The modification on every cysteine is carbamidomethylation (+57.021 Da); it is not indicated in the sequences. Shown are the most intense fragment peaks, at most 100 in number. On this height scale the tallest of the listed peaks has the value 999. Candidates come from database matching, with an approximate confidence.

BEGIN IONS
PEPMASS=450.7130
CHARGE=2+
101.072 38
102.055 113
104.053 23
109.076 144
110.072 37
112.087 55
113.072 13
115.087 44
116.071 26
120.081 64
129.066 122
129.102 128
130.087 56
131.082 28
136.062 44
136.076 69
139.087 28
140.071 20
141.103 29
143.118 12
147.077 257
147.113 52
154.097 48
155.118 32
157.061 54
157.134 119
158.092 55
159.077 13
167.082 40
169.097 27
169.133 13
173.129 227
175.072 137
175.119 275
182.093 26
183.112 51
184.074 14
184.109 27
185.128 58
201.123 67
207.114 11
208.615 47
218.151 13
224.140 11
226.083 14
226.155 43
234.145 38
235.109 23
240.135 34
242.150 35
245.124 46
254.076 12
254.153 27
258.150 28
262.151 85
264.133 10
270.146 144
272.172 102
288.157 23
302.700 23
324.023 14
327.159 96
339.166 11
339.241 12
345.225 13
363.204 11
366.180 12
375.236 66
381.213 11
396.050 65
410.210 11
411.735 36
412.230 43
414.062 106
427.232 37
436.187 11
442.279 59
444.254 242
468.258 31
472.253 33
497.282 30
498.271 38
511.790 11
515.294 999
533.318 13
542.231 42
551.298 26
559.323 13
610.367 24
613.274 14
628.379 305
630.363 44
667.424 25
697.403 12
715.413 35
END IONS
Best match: SSLAS[Phospho]LSR
Estimated confidence: 99%
Modified residues: phosphorylation on S5
Elemental formula: C33H62N11O16P
Theoretical neutral mass: 899.4114 Da
Intensity explained: 56%
Bonds covered: 6 of 7
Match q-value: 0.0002
Protein match: Cell wall proline rich protein (NCU02637, Q7SDA9)
Location: 893-900
Taxon: Neurospora crassa
Precursor neutral mass: 899.411 Da
Order taken from the database: none
Fragment ions: imm R-NH3 112.087, a2 147.077, b2-H2O 157.061, int. LA-CO 157.134, y1-NH3 158.092, int. SL-CO 173.129, b2 175.072, y1 175.119, int. SL-H2O 183.112, int. LA 185.128, int. SL 201.123, y2-NH3 245.124, y5-H3PO4++ 258.150, y2 262.151, b3-H2O 270.146, b3 288.157, y3 375.236, y4-H3PO4 444.254, y5-H3PO4 515.294, y4 542.231, y5 613.274, y6-H3PO4 628.379, y7-H3PO4 715.413

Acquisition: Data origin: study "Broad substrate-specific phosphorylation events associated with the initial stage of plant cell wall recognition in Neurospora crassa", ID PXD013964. Sample species: Neurospora crassa. Sample details: strain: FGSC 2489; genotype: wild type; medium: Vogel's salts, pre-grown on 2% sucrose; treatment: cellobiose; dose: 0.5%; time: 2 minute; extract: IMAC phosphopeptide enrichment. Proteolytic enzyme: trypsin. Analysis was carried out on Q Exactive.